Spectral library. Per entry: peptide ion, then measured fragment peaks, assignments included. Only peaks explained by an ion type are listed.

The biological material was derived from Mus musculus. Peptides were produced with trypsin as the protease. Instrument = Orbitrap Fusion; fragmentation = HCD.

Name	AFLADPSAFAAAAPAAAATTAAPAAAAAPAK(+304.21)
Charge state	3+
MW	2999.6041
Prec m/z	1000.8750
{120.081, 7} = Imm-F; {141.102, 7} = int AP-28; {169.097, 16} = int AP; {191.118, 5} = a_2; {214.119, 5} = int AAA
{219.113, 15} = b_2; {238.119, 4} = int PSA-18; {240.135, 27} = int AAP; {256.130, 5} = int PSA; {285.157, 4} = int AAAA
{300.156, 9} = int LAD; {311.172, 26} = int AAAP; {332.198, 9} = b_3; {382.209, 18} = int PAAAA; {451.321, 25} = y_1
{453.247, 14} = int PAAAAA; {474.237, 6} = int PSAFA; {483.258, 5} = int PAAAAT; {518.263, 9} = b_5; {522.359, 6} = y_2
{545.274, 5} = int PSAFAA; {619.412, 100} = y_3; {690.449, 26} = y_4; {761.486, 13} = y_5; {773.386, 7} = b_8
{832.525, 9} = y_6; {903.565, 4} = y_7; {920.451, 4} = b_9; {921.461, 5} = b_9 iso1; {974.602, 4} = y_8
{1062.526, 5} = b_11; {1071.650, 23} = y_9; {1204.604, 12} = b_13
Est. probability: 0.99

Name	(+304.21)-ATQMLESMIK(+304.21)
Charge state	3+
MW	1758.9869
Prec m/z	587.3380
{104.053, 31} = Imm-M; {305.216, 9} = whole tag; {376.253, 14} = b_1; {451.321, 83} = y_1; {459.291, 7} = b_2-18
{477.301, 11} = b_2; {564.406, 64} = y_2; {577.365, 5} = a_3; {605.359, 93} = b_3; {695.446, 10} = y_3
{708.405, 10} = a_4; {736.399, 100} = b_4; {782.480, 12} = y_4; {849.484, 16} = b_5; {893.507, 3} = y_5-18
{911.520, 7} = y_5; {978.525, 7} = b_6; {1047.547, 18} = b_7-18; {1065.555, 7} = b_7
Est. probability: 0.99

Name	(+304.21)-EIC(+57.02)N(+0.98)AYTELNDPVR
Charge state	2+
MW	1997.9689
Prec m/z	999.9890
{175.119, 26} = y_1; {305.217, 12} = whole tag; {354.214, 16} = y_3-17; {357.178, 8} = int ELN; {371.241, 100} = y_3
{434.258, 33} = b_1; {547.344, 9} = b_2; {822.401, 25} = b_4; {893.440, 9} = b_5; {990.984, 15} = prec-18^2
{1177.588, 49} = y_10; {1292.609, 14} = y_11; {1628.745, 17} = b_11
Est. probability: 0.99

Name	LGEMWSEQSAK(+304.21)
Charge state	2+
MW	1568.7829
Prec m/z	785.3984
{101.071, 8} = Imm-Q; {102.055, 14} = Imm-E; {104.053, 8} = Imm-M; {143.118, 6} = a_2; {159.092, 45} = Imm-W
{171.113, 33} = b_2; {187.071, 19} = int GE; {261.090, 15} = int EM; {290.132, 17} = int MW-28; {300.156, 67} = b_3
{305.215, 16} = whole tag; {318.111, 19} = int GEM; {318.130, 18} = int MW; {431.195, 17} = b_4; {451.322, 90} = y_1
{522.359, 65} = y_2; {589.283, 11} = a_5; {609.391, 100} = y_3; {617.275, 15} = b_5; {719.437, 16} = y_4-18
{720.422, 24} = y_4-17; {737.452, 51} = y_4; {848.483, 11} = y_5-18; {866.492, 52} = y_5; {935.516, 15} = y_6-18
{936.507, 12} = y_6-17; {953.525, 93} = y_6; {1139.604, 25} = y_7
Est. probability: 0.99